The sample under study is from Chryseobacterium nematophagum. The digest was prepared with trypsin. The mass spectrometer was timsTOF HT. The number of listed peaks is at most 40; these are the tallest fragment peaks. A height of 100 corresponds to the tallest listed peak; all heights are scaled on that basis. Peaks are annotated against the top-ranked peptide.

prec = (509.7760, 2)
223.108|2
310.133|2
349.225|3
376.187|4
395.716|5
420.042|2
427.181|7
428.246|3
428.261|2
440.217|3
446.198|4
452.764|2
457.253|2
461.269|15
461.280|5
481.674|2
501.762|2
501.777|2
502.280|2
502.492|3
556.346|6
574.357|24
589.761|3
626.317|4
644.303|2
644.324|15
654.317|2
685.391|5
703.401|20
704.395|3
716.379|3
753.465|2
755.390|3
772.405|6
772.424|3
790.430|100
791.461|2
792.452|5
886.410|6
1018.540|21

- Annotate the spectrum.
  461.269: y4+
574.357: y5+ +I
703.401: y6+ +E
790.430: y7+ +S
395.716: y7++
556.346: y5-H2O+
685.391: y6-H2O+
772.424: y7-H2O+
427.181: b4-H2O+
1018.540: parent+

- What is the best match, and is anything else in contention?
  DLSEIDKAK - 99%

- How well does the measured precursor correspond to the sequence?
  The m/z should be 509.7744 in theory, so the error is +3.1 ppm.

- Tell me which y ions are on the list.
  y4, y5, y6 and y7.